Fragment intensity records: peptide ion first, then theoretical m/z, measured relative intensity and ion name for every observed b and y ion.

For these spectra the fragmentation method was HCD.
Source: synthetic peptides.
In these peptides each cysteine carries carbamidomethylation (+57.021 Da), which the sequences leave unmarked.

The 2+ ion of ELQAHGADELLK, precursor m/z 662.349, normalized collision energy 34
243.134 [100] "b2" | 147.113 [85] "y1" | 688.388 [70] "y6" | 617.350 [59] "y5" | 953.505 [46] "y9" |
745.409 [30] "y7" | 951.417 [28] "b9" | 260.197 [27] "y2" | 882.468 [26] "y8" | 441.738 [19] "y8^2" |
1064.501 [18] "b10" | 822.374 [14] "b8" | 371.193 [11] "b3" | 1177.585 [5] "b11" | 373.281 [4] "y3" |
442.230 [4] "b4" | 502.324 [4] "y4"

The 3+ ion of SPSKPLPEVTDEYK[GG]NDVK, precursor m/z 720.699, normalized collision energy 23
957.958 [100] "b16^2" | 880.939 [77] "y14^2" | 246.181 [61] "y2" | 880.452 [57] "y6" | 613.288 [53] "y9^2" |
836.451 [53] "b8" | 1225.570 [50] "y9" | 1007.492 [49] "b17^2" | 935.520 [48] "b9" | 717.389 [47] "y5" |
1124.522 [43] "y8" | 468.263 [41] "b9^2" | 518.787 [36] "b10^2" | 775.870 [36] "y12^2" | 640.822 [33] "b12^2" |
843.423 [33] "b14^2" | 610.356 [30] "b6" | 1009.495 [30] "y7" | 147.113 [29] "y1" | 576.301 [28] "b11^2" |
400.219 [27] "b4" | 475.251 [27] "y4" | 418.729 [26] "b8^2" | 662.823 [26] "y10^2" | 562.765 [24] "y8^2" |
988.502 [22] "y16^2" | 1036.567 [16] "b10" | 440.730 [13] "y6^2" | 505.251 [13] "y7^2" | 722.354 [13] "b13^2" |
1151.594 [12] "b11" | 1280.637 [12] "b12" | 185.092 [11] "b2" | 361.208 [11] "y3" | 900.444 [8] "b15^2" |
944.986 [8] "y15^2" | 1324.638 [8] "y10"

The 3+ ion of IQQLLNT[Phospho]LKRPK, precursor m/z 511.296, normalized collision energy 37
242.150 [100] "b2" | 528.362 [78] "y4" | 244.166 [74] "y2" | 641.446 [66] "y5" | 400.267 [63] "y3" |
147.113 [35] "y1" | 370.208 [22] "b3" | 525.297 [21] "y8^2" | 581.839 [20] "y9^2" | 596.377 [14] "b5" |
710.420 [14] "b6" | 321.227 [11] "y5^2" | 468.755 [9] "y7^2"

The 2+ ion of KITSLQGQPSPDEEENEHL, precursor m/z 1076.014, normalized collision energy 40
269.161 [100] "y2" | 1111.454 [24] "y9" | 512.246 [20] "y4" | 242.186 [15] "b2" | 543.350 [14] "b5" |
1295.539 [14] "y11" | 343.234 [13] "b3" | 641.289 [12] "y5" | 899.374 [12] "y7" | 770.332 [10] "y6" |
856.489 [10] "b8" | 728.430 [9] "b7" | 398.203 [8] "y3" | 671.409 [7] "b6" | 1198.486 [4] "y10" |
1014.401 [3] "y8" | 1040.573 [3] "b10" | 556.231 [2] "y9^2"

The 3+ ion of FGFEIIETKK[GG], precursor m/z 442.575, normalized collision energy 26
619.341 [100] "y4" | 594.292 [60] "b5" | 732.425 [54] "y5" | 481.208 [53] "b4" | 205.097 [45] "b2" |
490.298 [41] "y3" | 845.509 [22] "y6" | 352.166 [13] "b3" | 261.156 [12] "y1" | 389.251 [11] "y2" |
366.716 [10] "y5^2" | 561.314 [10] "y8^2" | 707.376 [8] "b6" | 974.552 [6] "y7" | 589.824 [5] "y9^2" |
245.653 [4] "y3^2"

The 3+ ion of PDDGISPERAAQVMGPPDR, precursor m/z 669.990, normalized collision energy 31
755.875 [100] "y14^2" | 898.441 [58] "y17^2" | 955.955 [50] "y18^2" | 840.928 [45] "y16^2" | 712.359 [38] "y13^2" |
899.440 [31] "y8" | 812.417 [25] "y15^2" | 541.273 [24] "y5" | 213.087 [21] "b2" | 385.135 [21] "b4" |
672.313 [20] "y6" | 328.114 [19] "b3" | 175.119 [18] "y1" | 619.294 [15] "b12^2" | 498.219 [12] "b5" |
771.382 [10] "y7" | 484.251 [9] "y4" | 599.311 [8] "y11^2" | 585.251 [7] "b6" | 242.629 [3] "y4^2" |
668.828 [3] "b13^2" | 970.477 [3] "y9" | 555.265 [2] "b11^2"

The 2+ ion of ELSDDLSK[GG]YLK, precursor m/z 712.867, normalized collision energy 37
752.430 [100] "y5" | 1182.600 [68] "y9" | 423.260 [61] "y3" | 147.113 [52] "y1" | 865.514 [44] "y6" |
665.398 [43] "y4" | 980.541 [38] "y7" | 243.134 [34] "b2" | 260.197 [32] "y2" | 1095.568 [27] "y8" |
760.336 [11] "b7" | 560.220 [4] "b5" | 673.304 [4] "b6" | 433.261 [2] "y6^2" | 548.288 [2] "y8^2" |
445.193 [1] "b4" | 591.804 [1] "y9^2" | 1295.684 [1] "y10"

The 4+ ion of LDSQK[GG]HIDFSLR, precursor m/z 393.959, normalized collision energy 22
487.248 [100] "y11^3" | 448.905 [48] "y10^3" | 288.203 [25] "y2" | 375.235 [25] "y3" | 229.118 [16] "b2" |
565.309 [16] "y8^2" | 637.330 [16] "y5" | 522.303 [15] "y4" | 175.119 [6] "y1" | 526.262 [6] "b8^2" |
412.206 [5] "b6^2" | 444.240 [5] "y7^2" | 629.339 [5] "y9^2" | 261.655 [4] "y4^2" | 419.895 [4] "y9^3" |
188.121 [3] "y3^2" | 672.855 [3] "y10^2" | 750.414 [3] "y6" | 887.473 [2] "y7"